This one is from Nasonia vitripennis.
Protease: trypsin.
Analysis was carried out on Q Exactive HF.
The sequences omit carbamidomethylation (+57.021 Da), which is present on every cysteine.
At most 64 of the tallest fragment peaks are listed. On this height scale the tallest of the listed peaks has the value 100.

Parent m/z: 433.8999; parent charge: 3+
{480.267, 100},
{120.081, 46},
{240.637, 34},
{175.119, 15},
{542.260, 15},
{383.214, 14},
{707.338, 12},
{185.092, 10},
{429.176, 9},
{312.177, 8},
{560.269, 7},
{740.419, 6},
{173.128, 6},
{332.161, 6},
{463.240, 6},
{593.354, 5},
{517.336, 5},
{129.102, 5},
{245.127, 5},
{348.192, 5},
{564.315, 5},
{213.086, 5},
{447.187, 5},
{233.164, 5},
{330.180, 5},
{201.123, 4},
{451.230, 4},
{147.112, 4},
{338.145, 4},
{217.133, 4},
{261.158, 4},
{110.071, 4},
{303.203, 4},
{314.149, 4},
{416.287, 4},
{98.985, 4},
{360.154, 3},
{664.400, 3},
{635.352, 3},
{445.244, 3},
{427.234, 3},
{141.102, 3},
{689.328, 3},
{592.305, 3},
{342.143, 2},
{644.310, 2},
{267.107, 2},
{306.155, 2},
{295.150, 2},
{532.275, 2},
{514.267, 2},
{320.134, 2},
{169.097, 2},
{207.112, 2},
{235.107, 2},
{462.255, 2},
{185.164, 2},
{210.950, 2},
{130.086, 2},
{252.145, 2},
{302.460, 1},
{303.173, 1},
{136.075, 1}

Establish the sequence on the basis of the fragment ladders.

Precursor: m/z 433.8999; charge: 3+; neutral mass: 1298.678 Da.

y ions read from the C-terminal end; the starting point is water plus a proton (19.018):
y1 175.119: +156.101 = R
y2 312.177: +137.058 = H
y3 383.214: +71.037 = A
y4 480.267: +97.053 = P
y5 593.354: +113.087 = L/I
y6 740.419: +147.065 = F
From the end of the y ladder to the whole peptide (MH+): 559.27 = a stretch that the mass alone does not identify

Here is the b series, read from the N-terminus and starting from a proton (1.007):
b2 213.086: +212.079 = maybe D + P; order not shown
b3 360.154: +147.068 = F
b4 447.187: +87.033 = S
b5 560.269: +113.082 = L/I
b6 707.338: +147.069 = F

Partial sequence: <212.079>FSLFLPAHR. I and L are not distinguished.

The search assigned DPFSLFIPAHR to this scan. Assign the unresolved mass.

DP weighs 212.080, for the gap of 212.079.
The peptide's calculated mass is 1298.677 Da.

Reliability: 0.99
Assigned peaks:
- 110.071: imm(H)
- 120.081: imm(F)
- 141.102: int. PA-CO
- 169.097: int. PA
- 173.128: int. SL-CO
- 175.119: y1
- 185.092: a2
- 201.123: int. SL
- 207.112: int. FS-CO
- 213.086: b2
- 217.133: int. PF-CO
- 233.164: int. LF-CO
- 235.107: int. FS
- 240.637: y4^2
- 245.127: int. PF
- 261.158: int. LF
- 295.150: y2-NH3
- 306.155: int. PAH
- 312.177: y2
- 330.180: int. FSL-H2O
- 332.161: a3
- 342.143: b3-H2O
- 348.192: int. FSL
- 360.154: b3
- 383.214: y3
- 429.176: b4-H2O
- 445.244: int. PFSL
- 447.187: b4
- 462.255: y8-NH3^2
- 463.240: y4-NH3
- 480.267: y4
- 532.275: a5
- 542.260: b5-H2O
- 560.269: b5
- 593.354: y5
- 689.328: b6-H2O
- 707.338: b6
- 740.419: y6
Probable second peptide in the scan: EHALLAFTLGVK/3 at m/z 433.59, with y1 147.112, b2 267.107, y3 303.203, b3 338.145, y4 416.287, b4 451.230, y5 517.336, b5 564.315, b6 635.352, y6 664.400